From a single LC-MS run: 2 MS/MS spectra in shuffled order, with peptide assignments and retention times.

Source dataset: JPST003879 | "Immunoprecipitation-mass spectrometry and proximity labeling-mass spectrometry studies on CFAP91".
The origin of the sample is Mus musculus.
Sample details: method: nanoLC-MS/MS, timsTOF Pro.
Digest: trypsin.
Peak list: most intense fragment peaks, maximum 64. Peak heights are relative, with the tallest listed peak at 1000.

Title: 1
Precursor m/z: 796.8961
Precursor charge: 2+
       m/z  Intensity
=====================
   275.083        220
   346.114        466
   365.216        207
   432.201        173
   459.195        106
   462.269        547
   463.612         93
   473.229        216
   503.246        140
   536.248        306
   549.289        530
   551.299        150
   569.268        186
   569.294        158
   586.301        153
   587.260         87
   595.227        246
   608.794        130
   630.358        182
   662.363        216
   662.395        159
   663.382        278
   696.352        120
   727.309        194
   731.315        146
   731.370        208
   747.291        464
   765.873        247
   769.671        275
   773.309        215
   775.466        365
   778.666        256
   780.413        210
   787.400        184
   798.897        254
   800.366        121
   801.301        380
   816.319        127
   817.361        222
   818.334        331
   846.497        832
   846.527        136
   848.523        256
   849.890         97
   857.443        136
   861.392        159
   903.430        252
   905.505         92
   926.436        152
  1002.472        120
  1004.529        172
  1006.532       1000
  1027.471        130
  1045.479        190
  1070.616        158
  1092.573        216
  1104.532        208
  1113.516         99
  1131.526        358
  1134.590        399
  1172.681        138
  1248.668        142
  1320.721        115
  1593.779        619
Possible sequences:
1. [Carbamidomethyl]-GC[Carbamidomethyl]ALQC[Carbamidomethyl]AILSPAFK, probability 0.85
What each peak is: 1006.532 y9, 846.497 y8, 462.269 y4, 346.114 b3, 747.291 b6, 1134.590 y10, 801.301 b7-NH3, 775.466 y7, 1131.526 b10, 818.334 b7, 275.083 b2, 731.370 y13-NH3^2, 365.216 y3, 662.395 y6, 1027.471 b9-NH3, 459.195 b4, 1113.516 b10-H2O, 587.260 b5
Elution time: 13.5 minutes

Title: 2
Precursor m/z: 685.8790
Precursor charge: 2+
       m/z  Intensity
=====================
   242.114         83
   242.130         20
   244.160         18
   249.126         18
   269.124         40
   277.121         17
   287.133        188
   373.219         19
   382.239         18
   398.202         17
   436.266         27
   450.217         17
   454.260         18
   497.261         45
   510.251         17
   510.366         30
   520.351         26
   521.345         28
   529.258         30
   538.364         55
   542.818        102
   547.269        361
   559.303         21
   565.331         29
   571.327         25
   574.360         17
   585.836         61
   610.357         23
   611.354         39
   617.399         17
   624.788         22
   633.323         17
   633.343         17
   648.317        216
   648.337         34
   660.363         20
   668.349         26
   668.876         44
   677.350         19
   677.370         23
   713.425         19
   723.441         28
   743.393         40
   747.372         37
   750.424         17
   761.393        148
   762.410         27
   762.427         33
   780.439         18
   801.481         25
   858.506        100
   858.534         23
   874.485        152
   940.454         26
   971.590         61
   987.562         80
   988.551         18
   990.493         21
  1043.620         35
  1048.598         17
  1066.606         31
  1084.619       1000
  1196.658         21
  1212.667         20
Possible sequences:
1. [Carbamidomethyl]-TQPLLLTPESSK, probability 0.85
What each peak is: 1084.619 y10, 547.269 y5, 648.317 y6, 287.133 b2, 874.485 y8, 761.393 y7, 542.818 y10^2, 987.562 y9, 497.261 b4, 743.393 y7-H2O, 269.124 b2-H2O, 1066.606 y10-H2O, 529.258 y5-H2O, 723.441 b6, 610.357 b5, 677.370 prec-NH3^2, 1212.667 y11, 450.217 y4
Elution time: 10.1 minutes